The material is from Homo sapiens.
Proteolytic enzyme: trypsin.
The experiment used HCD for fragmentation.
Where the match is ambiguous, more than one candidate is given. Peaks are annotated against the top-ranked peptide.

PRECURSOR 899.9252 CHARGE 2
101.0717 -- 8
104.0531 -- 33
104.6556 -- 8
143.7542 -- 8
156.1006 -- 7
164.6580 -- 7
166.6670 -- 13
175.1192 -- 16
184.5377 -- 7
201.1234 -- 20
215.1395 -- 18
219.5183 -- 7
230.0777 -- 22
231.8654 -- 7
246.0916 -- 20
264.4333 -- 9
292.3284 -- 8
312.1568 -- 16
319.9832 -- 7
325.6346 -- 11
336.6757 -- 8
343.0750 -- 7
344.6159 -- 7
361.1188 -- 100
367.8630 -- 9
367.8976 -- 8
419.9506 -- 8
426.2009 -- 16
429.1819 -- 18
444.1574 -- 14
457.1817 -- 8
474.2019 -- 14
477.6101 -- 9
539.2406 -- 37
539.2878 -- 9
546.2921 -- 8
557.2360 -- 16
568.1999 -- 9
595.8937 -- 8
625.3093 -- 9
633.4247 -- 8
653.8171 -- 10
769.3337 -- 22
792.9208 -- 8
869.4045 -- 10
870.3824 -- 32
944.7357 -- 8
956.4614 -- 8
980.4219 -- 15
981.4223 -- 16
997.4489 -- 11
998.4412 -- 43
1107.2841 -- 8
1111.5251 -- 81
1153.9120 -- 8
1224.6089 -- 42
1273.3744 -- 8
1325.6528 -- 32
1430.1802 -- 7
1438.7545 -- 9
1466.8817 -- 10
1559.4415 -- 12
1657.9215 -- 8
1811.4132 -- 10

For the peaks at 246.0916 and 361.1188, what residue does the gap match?
Measured gap 115.0272 versus residue mass 115.0269: a match to aspartate (D).

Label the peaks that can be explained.
imm(Q) 101.07
imm(M) 104.05
y1+ 175.12
internal LT 215.14
internal ND 230.08
b2+ 246.09
b3+ 361.12
b4-NH3+ 457.18
b4+ 474.20
y4+ 539.24
b5-H2O+ 557.24
y6+ 769.33
y7+ 870.38
y8-H2O+ 980.42
y8-NH3+ 981.42
y8+ 998.44
y9+ 1111.53
y10+ 1224.61
y11+ 1325.65
y12+ 1438.75

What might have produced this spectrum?
MNDLTIIQTTQ[Deamidated]GFC[Carbamidomethyl]R
Conf.: secure, 99%

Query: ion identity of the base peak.
The signal at m/z 361.1188 is annotated b3+: the first 3 residues (MND), charge 1+.